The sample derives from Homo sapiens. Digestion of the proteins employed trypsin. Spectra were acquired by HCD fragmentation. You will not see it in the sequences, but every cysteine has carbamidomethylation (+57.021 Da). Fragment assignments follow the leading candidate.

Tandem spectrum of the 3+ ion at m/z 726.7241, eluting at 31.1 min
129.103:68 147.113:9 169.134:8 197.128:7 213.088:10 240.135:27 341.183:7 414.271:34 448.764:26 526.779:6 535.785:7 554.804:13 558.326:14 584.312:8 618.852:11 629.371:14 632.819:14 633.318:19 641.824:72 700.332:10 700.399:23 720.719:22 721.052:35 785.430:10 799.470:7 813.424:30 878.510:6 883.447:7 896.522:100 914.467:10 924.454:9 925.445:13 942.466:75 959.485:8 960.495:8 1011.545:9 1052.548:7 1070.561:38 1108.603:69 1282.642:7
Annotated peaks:
  129.103 y1-H2O+
  147.113 y1+
  169.134 internal PV-CO
  197.128 internal PV
  213.088 internal PD
  341.183 internal KPD
  414.271 y4+
  448.764 y10++
  526.779 b10-H2O++
  535.785 b10++
  554.804 y12++
  558.326 y6+
  584.312 b11++
  618.852 y13++
  632.819 b12-H2O++
  633.318 b12-H2O++ M+1
  641.824 b12++
  700.332 b7+
  700.399 y8+
  720.719 p-H2O+++
  721.052 p-NH3+++
  785.430 a8+
  799.470 y9+
  813.424 b8+
  878.510 y10-H2O+
  896.522 y10+
  914.467 a9+
  924.454 b9-H2O+
  925.445 b9-NH3+
  942.466 b9+
  1011.545 y11+
  1052.548 b10-H2O+
  1070.561 b10+
  1108.603 y12+
  1282.642 b12+
Assignment: QREGTGALEKPDPVAAGSPGLK 0.99
PTMs: none
Monoisotopic mass: 2177.1440 Da
Error: +2.9 ppm
Matched intensity: 93%
Neutral mass: 2177.150 Da
Order not fixed by the main ion series: Q1-A7, G17-S18, P19-L21